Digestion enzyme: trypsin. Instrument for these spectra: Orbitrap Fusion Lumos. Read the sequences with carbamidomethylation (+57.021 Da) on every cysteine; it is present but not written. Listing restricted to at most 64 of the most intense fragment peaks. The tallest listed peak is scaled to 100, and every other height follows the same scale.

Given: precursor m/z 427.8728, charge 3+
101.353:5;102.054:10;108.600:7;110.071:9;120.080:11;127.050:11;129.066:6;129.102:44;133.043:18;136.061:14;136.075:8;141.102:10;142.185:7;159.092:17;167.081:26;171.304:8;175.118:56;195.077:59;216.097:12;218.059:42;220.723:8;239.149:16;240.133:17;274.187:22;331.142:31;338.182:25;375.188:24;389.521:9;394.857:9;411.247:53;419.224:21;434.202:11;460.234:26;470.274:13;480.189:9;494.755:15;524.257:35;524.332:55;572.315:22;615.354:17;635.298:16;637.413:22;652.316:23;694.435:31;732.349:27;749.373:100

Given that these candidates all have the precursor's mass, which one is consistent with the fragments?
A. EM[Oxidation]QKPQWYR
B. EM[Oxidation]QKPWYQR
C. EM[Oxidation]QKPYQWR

A
Matches among the b and y ions: 6 for A, 4 for B and 4 for C.

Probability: 99%
Matched peaks:
mz,ion
102.054,a1
136.075,Y immonium
159.092,W immonium
175.118,y1
338.182,y2
375.188,y5²⁺
494.755,y7-NH3²⁺
524.257,y3
635.298,y4-NH3
652.316,y4
732.349,y5-NH3
749.373,y5